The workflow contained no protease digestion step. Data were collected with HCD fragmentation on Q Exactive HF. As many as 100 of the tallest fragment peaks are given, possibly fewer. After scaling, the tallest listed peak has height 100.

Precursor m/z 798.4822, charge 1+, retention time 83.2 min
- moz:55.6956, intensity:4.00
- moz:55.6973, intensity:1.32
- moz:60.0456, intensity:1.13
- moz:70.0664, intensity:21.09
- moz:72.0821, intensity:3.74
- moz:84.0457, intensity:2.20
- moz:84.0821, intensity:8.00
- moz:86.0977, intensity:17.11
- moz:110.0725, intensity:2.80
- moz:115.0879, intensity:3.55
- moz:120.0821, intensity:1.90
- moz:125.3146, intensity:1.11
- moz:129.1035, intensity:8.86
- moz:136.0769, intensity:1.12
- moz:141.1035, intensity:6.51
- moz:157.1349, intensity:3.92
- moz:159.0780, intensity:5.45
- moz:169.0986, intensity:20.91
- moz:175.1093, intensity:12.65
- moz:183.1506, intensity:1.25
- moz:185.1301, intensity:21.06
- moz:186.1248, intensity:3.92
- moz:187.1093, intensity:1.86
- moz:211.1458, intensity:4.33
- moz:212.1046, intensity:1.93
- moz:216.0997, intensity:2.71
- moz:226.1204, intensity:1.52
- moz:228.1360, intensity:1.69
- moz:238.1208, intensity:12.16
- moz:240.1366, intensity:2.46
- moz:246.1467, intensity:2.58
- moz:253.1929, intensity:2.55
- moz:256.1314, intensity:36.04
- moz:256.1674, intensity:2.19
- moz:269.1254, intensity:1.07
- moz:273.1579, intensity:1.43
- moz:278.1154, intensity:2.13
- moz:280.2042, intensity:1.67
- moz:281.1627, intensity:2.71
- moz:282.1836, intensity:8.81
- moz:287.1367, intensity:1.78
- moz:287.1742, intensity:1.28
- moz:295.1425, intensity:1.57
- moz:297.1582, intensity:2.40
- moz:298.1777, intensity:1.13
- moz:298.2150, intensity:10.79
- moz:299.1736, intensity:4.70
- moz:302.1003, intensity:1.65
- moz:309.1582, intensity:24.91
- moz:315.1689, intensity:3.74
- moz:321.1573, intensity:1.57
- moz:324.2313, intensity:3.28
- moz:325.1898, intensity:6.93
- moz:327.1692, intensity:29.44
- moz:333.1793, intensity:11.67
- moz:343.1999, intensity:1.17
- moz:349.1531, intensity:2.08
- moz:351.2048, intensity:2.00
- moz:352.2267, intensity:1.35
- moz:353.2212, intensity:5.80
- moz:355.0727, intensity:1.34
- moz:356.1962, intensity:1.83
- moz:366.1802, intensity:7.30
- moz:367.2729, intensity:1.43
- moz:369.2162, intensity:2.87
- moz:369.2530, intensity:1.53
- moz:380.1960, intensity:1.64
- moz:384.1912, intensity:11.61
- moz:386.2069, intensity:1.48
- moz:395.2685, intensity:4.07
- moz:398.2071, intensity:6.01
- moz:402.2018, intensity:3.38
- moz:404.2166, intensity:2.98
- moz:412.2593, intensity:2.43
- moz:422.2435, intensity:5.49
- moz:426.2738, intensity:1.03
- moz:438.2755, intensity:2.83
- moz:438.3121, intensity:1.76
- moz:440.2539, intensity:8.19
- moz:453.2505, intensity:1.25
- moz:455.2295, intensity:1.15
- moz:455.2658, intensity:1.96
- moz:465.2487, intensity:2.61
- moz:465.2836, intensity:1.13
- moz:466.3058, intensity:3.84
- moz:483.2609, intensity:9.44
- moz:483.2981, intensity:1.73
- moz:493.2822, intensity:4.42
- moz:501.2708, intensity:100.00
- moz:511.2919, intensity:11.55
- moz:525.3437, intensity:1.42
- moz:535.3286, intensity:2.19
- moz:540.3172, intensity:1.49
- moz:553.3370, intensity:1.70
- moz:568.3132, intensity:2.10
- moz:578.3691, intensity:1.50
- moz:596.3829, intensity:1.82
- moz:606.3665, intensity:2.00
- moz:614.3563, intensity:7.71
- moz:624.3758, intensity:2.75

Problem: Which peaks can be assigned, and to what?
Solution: [(175.11, "y2"), (246.15, "y3"), (333.18, "y4"), (404.22, "y5"), (501.27, "y6"), (614.36, "y7"), (185.13, "b2"), (298.22, "b3"), (395.27, "b4"), (466.31, "b5"), (553.34, "b6"), (624.38, "b7"), (228.14, "y3-H2O"), (315.17, "y4-H2O"), (386.21, "y5-H2O"), (483.26, "y6-H2O"), (535.33, "b6-H2O"), (606.37, "b7-H2O"), (157.13, "a2"), (367.27, "a4"), (438.31, "a5"), (525.34, "a6"), (596.38, "a7"), (141.10, "internal PA-CO"), (159.08, "internal AS"), (169.10, "internal PA"), (183.15, "internal LP-CO"), (211.15, "internal LP"), (216.10, "internal SAG"), (238.12, "internal PAS-H2O"), (256.13, "internal PAS"), (282.18, "internal LPA"), (287.14, "internal ASAG"), (324.23, "internal LLP"), (327.17, "internal PASA"), (369.22, "internal LPAS"), (384.19, "internal PASAG"), (60.05, "imm(S)"), (70.07, "imm(P)"), (72.08, "imm(V)"), (86.10, "imm(L/I)")]

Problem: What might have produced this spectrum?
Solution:
* ALLPASAGV - 0.99